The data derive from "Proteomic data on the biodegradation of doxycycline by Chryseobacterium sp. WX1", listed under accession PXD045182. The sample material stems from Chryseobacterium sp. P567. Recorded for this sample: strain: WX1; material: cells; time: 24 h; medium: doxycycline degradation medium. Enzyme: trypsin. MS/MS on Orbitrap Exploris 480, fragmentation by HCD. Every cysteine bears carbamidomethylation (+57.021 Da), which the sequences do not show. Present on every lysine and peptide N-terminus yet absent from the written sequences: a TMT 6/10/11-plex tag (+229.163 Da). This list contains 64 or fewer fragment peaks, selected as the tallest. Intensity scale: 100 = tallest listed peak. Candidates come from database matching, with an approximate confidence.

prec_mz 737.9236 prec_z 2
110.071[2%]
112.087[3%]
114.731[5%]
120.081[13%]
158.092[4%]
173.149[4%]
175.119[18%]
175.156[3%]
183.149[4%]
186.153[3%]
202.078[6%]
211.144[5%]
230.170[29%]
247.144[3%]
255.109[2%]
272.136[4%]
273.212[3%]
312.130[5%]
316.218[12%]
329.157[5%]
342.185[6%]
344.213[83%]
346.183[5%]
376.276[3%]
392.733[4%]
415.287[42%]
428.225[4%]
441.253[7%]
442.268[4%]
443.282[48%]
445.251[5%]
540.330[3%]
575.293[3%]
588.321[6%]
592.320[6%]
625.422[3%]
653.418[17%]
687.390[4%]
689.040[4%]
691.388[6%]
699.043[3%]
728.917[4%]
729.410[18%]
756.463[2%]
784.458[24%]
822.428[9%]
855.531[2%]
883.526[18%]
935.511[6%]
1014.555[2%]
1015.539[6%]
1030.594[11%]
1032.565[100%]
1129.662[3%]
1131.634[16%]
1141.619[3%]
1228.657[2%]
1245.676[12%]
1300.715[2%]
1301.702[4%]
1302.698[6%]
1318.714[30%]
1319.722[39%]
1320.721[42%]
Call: NVPIMVFVGNR
Match confidence: very strong
Monoisotopic mass: 1473.8329 Da; Mass error: -0.2 ppm; Share of listed intensity explained: 75%; Backbone bonds with an ion: 9 of 10; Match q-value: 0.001
Marked peaks: 1032.565: y9, 344.213: b1, 443.282: b2, 415.287: a2, 230.170: tag ion, 784.458: b5, 883.526: b6, 729.410: precursor-NH3++, 175.119: y1, 653.418: b4, 1131.634: y10, 120.081: imm F, 316.218: a1, 1030.594: b7, 822.428: y7, 441.253: internal VPIM, 342.185: internal PIM, 588.321: internal PIMVF, 1015.539: y9-NH3, 592.320: y5, 691.388: y6, 935.511: y8, 329.157: y3-NH3, 211.144: internal PI, 346.183: y3, 445.251: y4, 158.092: y1-NH3, 272.136: y2-NH3, 183.149: internal PI-CO, 728.917: precursor-H2O++, 428.225: y4-NH3, 687.390: internal PIMVFV, 1129.662: b8, 575.293: y5-NH3, 625.422: a4, 540.330: b3, 112.087: imm R-NH3, 247.144: internal VF, 756.463: a5, 855.531: a6